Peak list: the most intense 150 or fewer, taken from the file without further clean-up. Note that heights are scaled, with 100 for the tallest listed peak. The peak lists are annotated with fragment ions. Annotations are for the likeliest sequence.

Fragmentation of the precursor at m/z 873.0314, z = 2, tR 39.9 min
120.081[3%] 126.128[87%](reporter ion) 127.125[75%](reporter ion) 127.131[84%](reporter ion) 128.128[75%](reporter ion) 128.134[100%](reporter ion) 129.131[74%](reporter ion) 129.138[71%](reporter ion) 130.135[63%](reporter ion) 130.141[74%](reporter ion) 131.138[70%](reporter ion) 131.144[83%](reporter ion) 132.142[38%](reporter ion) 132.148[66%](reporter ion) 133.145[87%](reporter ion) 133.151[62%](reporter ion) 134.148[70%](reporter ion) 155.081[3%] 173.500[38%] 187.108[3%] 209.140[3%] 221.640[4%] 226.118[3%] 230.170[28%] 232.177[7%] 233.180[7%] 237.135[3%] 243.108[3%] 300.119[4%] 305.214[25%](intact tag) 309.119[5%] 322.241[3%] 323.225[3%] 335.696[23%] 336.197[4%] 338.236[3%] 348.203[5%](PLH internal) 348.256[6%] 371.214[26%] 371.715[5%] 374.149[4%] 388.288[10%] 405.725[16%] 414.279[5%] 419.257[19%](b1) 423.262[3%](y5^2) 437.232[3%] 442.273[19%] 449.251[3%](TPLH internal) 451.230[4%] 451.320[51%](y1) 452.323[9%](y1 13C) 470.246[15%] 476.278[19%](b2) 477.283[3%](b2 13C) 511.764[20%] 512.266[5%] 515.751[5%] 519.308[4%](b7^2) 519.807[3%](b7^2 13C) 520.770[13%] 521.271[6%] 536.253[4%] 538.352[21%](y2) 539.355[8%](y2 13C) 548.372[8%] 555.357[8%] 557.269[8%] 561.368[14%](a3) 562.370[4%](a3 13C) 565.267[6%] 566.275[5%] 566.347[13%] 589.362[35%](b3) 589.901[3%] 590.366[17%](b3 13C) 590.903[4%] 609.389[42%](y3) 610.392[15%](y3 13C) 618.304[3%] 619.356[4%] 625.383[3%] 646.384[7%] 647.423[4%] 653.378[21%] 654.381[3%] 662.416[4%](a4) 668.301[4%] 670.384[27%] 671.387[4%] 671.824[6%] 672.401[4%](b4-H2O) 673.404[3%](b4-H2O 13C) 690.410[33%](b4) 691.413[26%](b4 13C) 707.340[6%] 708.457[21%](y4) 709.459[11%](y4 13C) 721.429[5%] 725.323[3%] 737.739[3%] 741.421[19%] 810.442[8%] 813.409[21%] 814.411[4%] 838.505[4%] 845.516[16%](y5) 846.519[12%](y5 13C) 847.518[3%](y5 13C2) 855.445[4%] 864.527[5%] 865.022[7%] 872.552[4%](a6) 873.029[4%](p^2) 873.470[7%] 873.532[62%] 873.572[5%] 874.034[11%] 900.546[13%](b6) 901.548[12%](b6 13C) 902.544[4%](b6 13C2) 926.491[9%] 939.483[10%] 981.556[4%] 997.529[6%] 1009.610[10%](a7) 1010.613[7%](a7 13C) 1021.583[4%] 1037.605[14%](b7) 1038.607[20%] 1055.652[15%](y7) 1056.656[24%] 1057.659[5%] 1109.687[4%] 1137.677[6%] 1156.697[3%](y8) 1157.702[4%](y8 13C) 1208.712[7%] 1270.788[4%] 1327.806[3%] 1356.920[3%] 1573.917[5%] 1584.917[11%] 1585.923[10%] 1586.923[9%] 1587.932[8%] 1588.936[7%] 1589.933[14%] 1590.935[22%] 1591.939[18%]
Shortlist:
1. [TMTpro]-NGITPLHVASK[TMTpro] | firm
Modifications: a TMTpro tag on the N-terminus and a TMTpro tag on K11; Chemical formula: C66[13C]14H135N17[15N]4O21; Calculated monoisotopic mass: 1744.0492 Da; Precursor mass error: -0.6 ppm; Backbone bonds with an ion: 9 of 10; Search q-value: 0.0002; Observed mass: 1744.048 Da

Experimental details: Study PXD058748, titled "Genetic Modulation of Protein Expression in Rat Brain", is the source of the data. Sample origin: Rattus norvegicus. The proteins were cleaved with trypsin. For these measurements the instrument was Orbitrap Fusion and fragmentation was done by HCD.